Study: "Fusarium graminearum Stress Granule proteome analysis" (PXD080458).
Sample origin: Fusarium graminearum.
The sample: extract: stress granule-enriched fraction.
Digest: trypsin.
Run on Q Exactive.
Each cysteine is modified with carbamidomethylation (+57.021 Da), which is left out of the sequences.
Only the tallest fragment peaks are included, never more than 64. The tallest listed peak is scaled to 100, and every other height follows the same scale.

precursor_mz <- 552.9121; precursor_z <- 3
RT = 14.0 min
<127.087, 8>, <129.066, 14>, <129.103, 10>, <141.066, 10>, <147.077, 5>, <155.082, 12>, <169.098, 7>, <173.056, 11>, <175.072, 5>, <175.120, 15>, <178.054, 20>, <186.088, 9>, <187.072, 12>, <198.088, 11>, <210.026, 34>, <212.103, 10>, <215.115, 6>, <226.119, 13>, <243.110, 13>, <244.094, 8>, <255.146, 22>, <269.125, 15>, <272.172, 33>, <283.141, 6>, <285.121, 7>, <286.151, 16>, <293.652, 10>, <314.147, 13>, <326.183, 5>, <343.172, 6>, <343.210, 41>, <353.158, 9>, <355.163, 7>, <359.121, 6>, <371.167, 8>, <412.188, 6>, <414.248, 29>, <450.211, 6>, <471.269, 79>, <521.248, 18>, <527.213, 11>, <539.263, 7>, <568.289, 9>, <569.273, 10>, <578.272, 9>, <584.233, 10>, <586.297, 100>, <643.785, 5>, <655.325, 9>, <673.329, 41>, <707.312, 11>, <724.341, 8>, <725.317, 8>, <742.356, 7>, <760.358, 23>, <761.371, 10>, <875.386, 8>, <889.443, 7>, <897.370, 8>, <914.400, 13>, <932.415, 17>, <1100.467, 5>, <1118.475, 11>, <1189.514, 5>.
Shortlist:
  GAGGAGPAGEGDSSN[Deamidated]GAAPR 0.99
Modifications: deamidation on N15
Molecular formula: C64H101N23O29
Bond coverage: 17 of 19
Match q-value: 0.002
Protein: Vacuolar protein sorting-associated protein 74 (FUG_LOCUS356339, A0A4U9FDY5)
Residues: 55-74
Stretches of unproven order: G1-A2, G9-E10
Annotated peaks: 586.297 (y6) | 471.269 (y5) | 673.329 (y7) | 343.210 (y3) | 272.172 (y2) | 414.248 (y4) | 760.358 (y8) | 255.146 (y2-17) | 521.248 (b8-18) | 932.415 (y10) | 286.151 (a5) | 175.120 (y1) | 129.066 (b2) | 243.110 (b4) | 914.400 (y10-18) | 226.119 (AGP internal) | 314.147 (b5) | 187.072 (GE internal) | 155.082 (GP internal) | 527.213 (PAGEGD internal) | 1118.475 (y12) | 707.312 (b10-18) | 173.056 (GD internal) | 293.652 (y6^2) | 569.273 (y6-17) | 353.158 (b6-18) | 578.272 (b9-18) | 186.088 (b3) | 244.094 (GEG internal) | 371.167 (b6) | 725.317 (b10) | 875.386 (y9) | 897.370 (b12) | 127.087 (GP-28 internal) | 742.356 (y8-18) | 355.163 (PAGE internal) | 169.098 (PA internal) | 539.263 (b8) | 215.115 (a4) | 343.172 (a6) | 450.211 (b7-18) | 283.141 (GAGP internal) | 359.121 (GEGD internal) | 1100.467 (y12-18) | 175.072 (SS internal) | 147.077 (SS-28 internal) | 1189.514 (y13) | 643.785 (y14^2) | 326.183 (y3-17)